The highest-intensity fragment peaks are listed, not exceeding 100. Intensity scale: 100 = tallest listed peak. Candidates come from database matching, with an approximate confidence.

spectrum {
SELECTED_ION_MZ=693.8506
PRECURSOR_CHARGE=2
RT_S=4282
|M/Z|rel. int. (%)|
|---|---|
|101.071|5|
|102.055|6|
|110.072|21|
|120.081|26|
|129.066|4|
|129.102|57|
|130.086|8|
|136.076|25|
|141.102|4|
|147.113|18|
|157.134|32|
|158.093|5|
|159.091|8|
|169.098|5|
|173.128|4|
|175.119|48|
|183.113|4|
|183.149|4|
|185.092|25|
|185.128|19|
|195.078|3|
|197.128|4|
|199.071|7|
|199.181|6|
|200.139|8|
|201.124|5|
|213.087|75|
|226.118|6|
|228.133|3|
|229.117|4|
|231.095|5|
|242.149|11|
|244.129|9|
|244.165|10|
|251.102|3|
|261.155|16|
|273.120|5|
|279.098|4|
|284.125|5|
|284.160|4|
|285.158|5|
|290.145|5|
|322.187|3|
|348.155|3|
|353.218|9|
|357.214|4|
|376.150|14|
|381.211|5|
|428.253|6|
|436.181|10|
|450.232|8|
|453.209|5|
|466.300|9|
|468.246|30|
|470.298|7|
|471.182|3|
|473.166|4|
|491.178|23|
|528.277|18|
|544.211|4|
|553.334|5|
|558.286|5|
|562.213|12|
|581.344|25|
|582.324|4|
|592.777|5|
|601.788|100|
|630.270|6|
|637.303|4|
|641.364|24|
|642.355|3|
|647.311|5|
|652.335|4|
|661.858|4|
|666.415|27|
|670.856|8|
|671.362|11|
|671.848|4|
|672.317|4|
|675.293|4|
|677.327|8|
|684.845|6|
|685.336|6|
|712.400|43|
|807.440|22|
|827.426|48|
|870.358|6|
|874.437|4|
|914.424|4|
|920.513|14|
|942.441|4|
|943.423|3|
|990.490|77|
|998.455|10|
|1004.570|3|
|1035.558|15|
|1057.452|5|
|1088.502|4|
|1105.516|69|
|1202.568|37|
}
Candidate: LAPDYDALD[-18.0106]VANK (good, 85%); else something unlisted (speculative, 15%)
Chemical formula: C62H95N15O21
Theoretical neutral mass: 1385.6827 Da
Matched intensity: 60%
Backbone bonds with an ion: 10 of 12
Protein's organism: Homo sapiens
Observed mass: 1385.687 Da
Stretches of unproven order: D9-A11
Identified fragments: 147.113 -> y1, 261.155 -> y2, 528.277 -> y5, 641.364 -> y6, 712.400 -> y7, 827.426 -> y8, 990.490 -> y9, 1105.516 -> y10, 1202.568 -> y11, 601.788 -> y11 2+, 637.303 -> y12 2+, 185.128 -> b2, 675.293 -> b6, 129.102 -> y1-H2O, 130.086 -> y1-NH3, 244.129 -> y2-NH3, 592.777 -> y11-H2O 2+, 157.134 -> a2, 684.845 -> prec-H2O 2+, 685.336 -> prec-NH3 2+, 141.102 -> AP-CO internal, 169.098 -> AP internal, 185.092 -> PD-CO internal, 213.087 -> PD internal, 251.102 -> DY-CO internal, 279.098 -> DY internal, 284.125 -> APD internal, 285.158 -> VAN internal, 376.150 -> PDY internal, 381.211 -> ALD[-18.0106]V internal, 491.178 -> PDYD internal, 562.213 -> PDYDA internal, 136.076 -> imm Y

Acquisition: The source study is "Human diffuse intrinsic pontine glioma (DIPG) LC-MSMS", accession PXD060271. The analysed material came from Homo sapiens. Sample conditions: material: cells; extract: anti-Flag immunoprecipitation. The peptides result from digestion with trypsin. Tandem mass spectra were obtained on Q Exactive HF by means of HCD fragmentation.